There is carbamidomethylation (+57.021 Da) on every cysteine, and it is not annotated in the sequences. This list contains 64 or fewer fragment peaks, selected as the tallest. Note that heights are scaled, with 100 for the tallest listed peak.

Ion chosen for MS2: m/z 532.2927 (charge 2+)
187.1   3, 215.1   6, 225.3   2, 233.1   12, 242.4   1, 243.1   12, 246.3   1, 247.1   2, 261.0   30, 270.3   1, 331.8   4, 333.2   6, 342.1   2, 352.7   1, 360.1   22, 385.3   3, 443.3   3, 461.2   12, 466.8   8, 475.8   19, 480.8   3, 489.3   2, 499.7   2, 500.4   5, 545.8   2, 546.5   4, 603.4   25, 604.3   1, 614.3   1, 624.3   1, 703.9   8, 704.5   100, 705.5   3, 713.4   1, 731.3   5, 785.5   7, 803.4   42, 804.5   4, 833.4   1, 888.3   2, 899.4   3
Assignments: y3 = 333.2 | y6 = 546.5 | y7 = 603.4 | y8 = 704.5 | y9 = 803.4 | y10^2 = 475.8 | b2 = 261.0 | b3 = 360.1 | b4 = 461.2 | b8 = 731.3 | y9-H2O = 785.5 | b2-H2O = 243.1 | b3-H2O = 342.1 | b4-H2O = 443.3 | b5-H2O = 500.4 | b10-H2O = 899.4 | a2 = 233.1 | y8 isotope = 705.5 | y9 isotope = 804.5
Suggested sequence: (ac)-AFVTGGGVSVK [likely]
Observed mass: 1062.571 Da

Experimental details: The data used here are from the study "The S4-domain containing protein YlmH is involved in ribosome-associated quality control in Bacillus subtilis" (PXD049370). organism=Bacillus subtilis subsp. subtilis str. 168. Recorded for this sample: strain: 168; material: cells; medium: LB; extract: anti-FLAG affinity pull-down, in-gel tryptic digest. The protein sample was treated with trypsin for digestion. For these measurements the instrument was Q Exactive Plus. Expect fragment mass errors of up to 0.5 m/z.